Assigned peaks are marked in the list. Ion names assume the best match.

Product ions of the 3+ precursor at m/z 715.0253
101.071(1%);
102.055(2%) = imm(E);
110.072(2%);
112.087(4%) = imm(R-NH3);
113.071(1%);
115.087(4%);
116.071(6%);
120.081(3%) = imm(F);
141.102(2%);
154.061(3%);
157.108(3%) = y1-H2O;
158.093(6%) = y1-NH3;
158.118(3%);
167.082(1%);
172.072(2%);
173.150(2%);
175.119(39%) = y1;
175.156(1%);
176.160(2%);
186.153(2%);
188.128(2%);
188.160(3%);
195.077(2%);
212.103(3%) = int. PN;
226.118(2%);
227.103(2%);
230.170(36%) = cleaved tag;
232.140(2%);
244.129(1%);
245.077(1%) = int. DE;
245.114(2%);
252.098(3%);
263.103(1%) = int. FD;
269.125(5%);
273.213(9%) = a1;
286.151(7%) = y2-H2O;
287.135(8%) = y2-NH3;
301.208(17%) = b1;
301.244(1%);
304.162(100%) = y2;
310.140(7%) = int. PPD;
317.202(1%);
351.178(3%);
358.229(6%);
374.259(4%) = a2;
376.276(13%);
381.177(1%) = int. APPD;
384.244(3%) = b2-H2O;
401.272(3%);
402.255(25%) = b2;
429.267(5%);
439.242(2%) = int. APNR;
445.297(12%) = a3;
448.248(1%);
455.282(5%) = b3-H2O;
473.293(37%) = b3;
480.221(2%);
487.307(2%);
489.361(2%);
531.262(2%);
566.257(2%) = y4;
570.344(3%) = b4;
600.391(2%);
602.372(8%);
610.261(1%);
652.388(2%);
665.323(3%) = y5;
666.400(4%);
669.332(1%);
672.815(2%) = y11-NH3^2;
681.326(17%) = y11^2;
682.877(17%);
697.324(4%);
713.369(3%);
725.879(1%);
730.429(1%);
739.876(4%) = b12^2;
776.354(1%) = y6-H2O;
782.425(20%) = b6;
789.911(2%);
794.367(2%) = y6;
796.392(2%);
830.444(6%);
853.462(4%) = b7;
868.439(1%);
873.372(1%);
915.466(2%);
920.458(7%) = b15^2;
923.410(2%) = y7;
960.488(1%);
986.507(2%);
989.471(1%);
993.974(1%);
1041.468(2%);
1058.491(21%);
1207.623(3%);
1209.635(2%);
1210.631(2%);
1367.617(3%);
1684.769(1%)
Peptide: [+229.1629]-ATAPPDAPNREEVFDER
Conf.: confident
Formula: C89[13C]4H144N25[15N]O32 | Calculated mass: 2142.0545 Da | Error: -0.2 ppm | Cleavages seen: 12 of 16 | Source protein: Vinculin (Vcl, Q64727) | Position in protein: 613-629 | Species: Mus musculus | Precursor neutral mass: 2142.054 Da | Specificity: one end was not made by the enzyme

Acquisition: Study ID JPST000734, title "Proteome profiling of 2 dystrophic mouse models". Species sampled: Mus musculus. Conditions of this sample: strain: C57BL/6 background; material: tibialis anterior muscle; health: mixed: healthy and Duchenne muscular dystrophy models; time: 16 weeks of age; multiplexed genotypes: wild type, mdx, mdx52 (3 mice each); fraction: IEF fraction 29. Protein cleavage by trypsin. The measurements used Q Exactive as the mass spectrometer and HCD for fragmentation.